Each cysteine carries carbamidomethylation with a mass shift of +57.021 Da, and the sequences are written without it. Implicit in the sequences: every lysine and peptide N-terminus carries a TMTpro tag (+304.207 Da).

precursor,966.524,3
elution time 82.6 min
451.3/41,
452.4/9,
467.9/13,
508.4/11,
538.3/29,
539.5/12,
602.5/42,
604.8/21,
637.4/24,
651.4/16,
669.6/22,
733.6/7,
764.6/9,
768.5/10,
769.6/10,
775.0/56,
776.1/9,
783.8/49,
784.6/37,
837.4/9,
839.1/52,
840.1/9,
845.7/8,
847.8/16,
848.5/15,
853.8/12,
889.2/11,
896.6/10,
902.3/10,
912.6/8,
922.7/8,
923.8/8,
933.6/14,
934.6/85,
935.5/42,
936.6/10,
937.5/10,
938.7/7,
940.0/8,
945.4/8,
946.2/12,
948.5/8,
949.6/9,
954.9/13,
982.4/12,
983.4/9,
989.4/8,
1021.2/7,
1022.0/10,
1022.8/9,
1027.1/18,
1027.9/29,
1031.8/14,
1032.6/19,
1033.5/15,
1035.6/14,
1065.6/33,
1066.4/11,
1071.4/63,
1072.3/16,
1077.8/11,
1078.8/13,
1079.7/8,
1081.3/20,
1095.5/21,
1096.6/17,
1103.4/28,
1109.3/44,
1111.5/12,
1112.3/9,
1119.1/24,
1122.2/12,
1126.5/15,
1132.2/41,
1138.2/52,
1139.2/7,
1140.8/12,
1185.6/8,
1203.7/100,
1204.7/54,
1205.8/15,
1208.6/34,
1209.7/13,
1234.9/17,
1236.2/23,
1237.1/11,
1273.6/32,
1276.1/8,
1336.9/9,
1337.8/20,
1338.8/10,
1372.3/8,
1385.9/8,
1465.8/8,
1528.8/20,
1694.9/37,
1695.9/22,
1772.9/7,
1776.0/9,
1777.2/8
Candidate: IETSCSLLEQTQPATPSLWK
Posterior probability: 99%
Modifications: only the fixed ones; Share of listed intensity explained: 45%; Bond coverage: 12 of 19; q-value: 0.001; From protein: Nibrin (NBN, O60934); Taxon: Homo sapiens; Order not shown by the fragments: I1-L7, S17-L18
Annotated peaks: 451.3 = y1, 452.4 = y1 13C, 467.9 = y5²⁺, 602.5 = y8²⁺, 637.4 = y2, 733.6 = b10²⁺, 775.0 = b11-H2O²⁺, 783.8 = b11²⁺, 837.4 = y4, 839.1 = b12-H2O²⁺, 845.7 = y12²⁺, 896.6 = b13²⁺, 902.3 = y13²⁺, 934.6 = y5, 935.5 = y5 13C, 982.4 = b6 or b15²⁺, 1022.0 = b16-H2O²⁺, 1035.6 = y6, 1065.6 = b17-H2O²⁺, 1095.5 = b7, 1096.6 = b7 13C, 1122.2 = b18-H2O²⁺, 1185.6 = y8-H2O, 1203.7 = y8, 1204.7 = y8 13C, 1208.6 = b8, 1209.7 = b8 13C, 1337.8 = b9, 1338.8 = b9 13C, 1465.8 = b10, 1694.9 = b12, 1695.9 = b12 13C

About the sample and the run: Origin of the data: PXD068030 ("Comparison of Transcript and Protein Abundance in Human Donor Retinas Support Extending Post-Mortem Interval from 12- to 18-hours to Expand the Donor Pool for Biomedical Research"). Derived from Homo sapiens. Protease: trypsin. The spectra come from Orbitrap Eclipse, and fragmentation was by CID. Expect fragment mass errors of up to 0.5 m/z.